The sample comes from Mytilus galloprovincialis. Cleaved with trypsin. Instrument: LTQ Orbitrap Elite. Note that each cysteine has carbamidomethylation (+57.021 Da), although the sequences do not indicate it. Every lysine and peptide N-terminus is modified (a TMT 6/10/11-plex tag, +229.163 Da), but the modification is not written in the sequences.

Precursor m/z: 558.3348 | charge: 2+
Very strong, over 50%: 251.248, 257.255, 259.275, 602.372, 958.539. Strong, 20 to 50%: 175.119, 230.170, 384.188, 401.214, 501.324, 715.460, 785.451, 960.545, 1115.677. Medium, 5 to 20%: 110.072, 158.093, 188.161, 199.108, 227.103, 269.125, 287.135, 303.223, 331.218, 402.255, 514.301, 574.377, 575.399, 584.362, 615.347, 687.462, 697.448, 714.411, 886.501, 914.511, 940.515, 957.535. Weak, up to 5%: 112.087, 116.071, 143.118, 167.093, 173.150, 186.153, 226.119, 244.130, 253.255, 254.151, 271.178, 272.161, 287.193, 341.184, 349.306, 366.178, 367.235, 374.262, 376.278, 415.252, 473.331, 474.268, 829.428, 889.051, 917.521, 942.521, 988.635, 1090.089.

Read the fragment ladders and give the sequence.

Precursor record: m/z 558.3348 | charge 2+ | neutral mass 1114.655 Da.

Reading the y ions from the C-terminus, with water plus a proton (19.018) as the start:
y1 175.119: +156.101 = R
y3 401.214: +226.095 = a gap that fits E + P (order open)
y4 514.301: +113.087 = L/I
y5 615.347: +101.046 = T
y6 714.411: +99.064 = V
y7 785.451: +71.040 = A
Gap from the last y ion to MH+: 330.21 = T with the terminal +229.16

b ions in order from the N-terminus, measured from a proton (1.007):
b1 331.218: +330.211 = T with the terminal +229.16
b2 402.255: +71.037 = A
b3 501.324: +99.069 = V
b4 602.372: +101.048 = T
b5 715.460: +113.088 = L/I
Gap from the last b ion to MH+ - H2O: 382.19 = an unresolved gap

These steps get as far as TAVTL<226.095>R, leaving the gaps open. Leu and Ile weigh the same, so both are written L.

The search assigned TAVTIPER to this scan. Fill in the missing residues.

The gap of 226.095 is PE, calculated 226.095.
Total: 1114.655 Da calculated, 1114.655 Da from the precursor.

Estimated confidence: secure, 99%
Assigned peaks: 602.37 (b4+), 175.12 (y1+), 384.19 (y3-NH3+), 230.17 (cleaved tag), 501.32 (b3+), 401.21 (y3+), 715.46 (b5+), 785.45 (y7+), 402.26 (b2+), 584.36 (b4-H2O+), 331.22 (b1+), 687.46 (a5+), 714.41 (y6+), 697.45 (b5-H2O+), 615.35 (y5+), 303.22 (a1+), 158.09 (y1-NH3+), 514.30 (y4+), 287.14 (y2-NH3+), 574.38 (a4+), 374.26 (a2+), 473.33 (a3+), 272.16 (int(AVT)), 112.09 (imm(R-NH3)), 254.15 (int(AVT-H2O))